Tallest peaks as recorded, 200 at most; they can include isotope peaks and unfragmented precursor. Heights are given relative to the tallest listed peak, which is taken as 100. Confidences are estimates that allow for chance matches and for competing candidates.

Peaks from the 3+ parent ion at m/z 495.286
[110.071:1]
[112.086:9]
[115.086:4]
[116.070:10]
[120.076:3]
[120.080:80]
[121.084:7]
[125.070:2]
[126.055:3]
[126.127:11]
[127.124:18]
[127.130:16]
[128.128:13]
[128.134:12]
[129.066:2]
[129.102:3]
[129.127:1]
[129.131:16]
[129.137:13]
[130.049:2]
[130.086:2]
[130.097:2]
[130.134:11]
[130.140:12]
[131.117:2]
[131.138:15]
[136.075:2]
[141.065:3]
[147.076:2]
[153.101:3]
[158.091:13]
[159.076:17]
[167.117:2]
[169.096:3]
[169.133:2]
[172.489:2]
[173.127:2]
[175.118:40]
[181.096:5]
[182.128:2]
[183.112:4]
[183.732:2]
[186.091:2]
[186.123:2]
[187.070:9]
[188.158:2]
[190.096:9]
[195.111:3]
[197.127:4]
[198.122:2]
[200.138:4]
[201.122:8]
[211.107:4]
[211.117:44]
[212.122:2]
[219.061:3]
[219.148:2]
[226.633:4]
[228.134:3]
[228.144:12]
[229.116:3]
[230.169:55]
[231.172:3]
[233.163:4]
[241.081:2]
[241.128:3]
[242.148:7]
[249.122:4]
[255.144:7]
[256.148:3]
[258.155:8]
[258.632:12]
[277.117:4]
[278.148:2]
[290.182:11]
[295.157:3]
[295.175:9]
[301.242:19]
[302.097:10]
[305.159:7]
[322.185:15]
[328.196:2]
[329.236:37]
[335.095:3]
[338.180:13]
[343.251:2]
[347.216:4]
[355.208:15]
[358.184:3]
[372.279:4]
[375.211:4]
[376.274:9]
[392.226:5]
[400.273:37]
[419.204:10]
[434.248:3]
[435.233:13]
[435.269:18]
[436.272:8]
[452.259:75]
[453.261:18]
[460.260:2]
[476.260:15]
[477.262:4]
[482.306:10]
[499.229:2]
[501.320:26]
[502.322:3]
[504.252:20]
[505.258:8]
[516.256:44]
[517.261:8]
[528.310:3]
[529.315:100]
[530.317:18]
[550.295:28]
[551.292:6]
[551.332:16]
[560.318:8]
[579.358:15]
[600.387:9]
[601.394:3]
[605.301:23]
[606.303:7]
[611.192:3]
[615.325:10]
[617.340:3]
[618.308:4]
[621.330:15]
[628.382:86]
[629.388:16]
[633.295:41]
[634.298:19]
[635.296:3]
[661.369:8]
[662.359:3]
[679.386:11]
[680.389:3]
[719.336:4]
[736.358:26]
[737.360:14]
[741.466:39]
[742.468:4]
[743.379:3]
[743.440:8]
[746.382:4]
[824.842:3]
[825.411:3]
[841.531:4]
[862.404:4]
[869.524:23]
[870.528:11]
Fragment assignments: 529.32 [b3], 628.38 [b4], 452.26 [y4-CH4SO], 230.17 [whole tag], 516.26 [y4], 175.12 [y1], 741.47 [b5], 329.24 [b1], 400.27 [b2], 501.32 [a3], 869.52 [b6], 301.24 [a1], 530.32 [b3 isotope], 453.26 [y4-CH4SO isotope], 127.12 [reporter], 629.39 [b4 isotope], 129.13 [reporter], 127.13 [reporter], 131.14 [reporter], 355.21 [y3-CH4SO], 158.09 [y1-NH3], 129.14 [reporter], 128.13 [reporter], 258.63 [y4++], 128.13 [reporter], 130.14 [reporter], 870.53 [b6 isotope], 130.13 [reporter], 126.13 [reporter], 679.39 [y6-CH4SO], 419.20 [y3], 615.33 [y5], 600.39 [a4], 112.09 [imm. R-NH3], 517.26 [y4 isotope], 258.16 [y2-CH4SO], 742.47 [b5 isotope], 841.53 [a6], 372.28 [a2], 226.63 [y4-CH4SO++], 502.32 [a3 isotope], 743.38 [y6], 601.39 [a4 isotope], 231.17 [whole tag isotope], 680.39 [y6-CH4SO isotope], 499.23 [y4-NH3], 129.13 [reporter]
ID: [TMT6plex]-VAEVLQVPPM[Oxidation]R [0.99]
Theoretical neutral mass: 1482.8431 Da
Measured neutral mass: 1482.836 Da
Order taken from the database: P9-M10

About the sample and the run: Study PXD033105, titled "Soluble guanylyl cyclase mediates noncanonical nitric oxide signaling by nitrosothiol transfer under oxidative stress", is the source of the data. Species in the dataset: Mus musculus and Rattus norvegicus. Protease for the digest: trypsin. Acquisition was done on Q Exactive HF.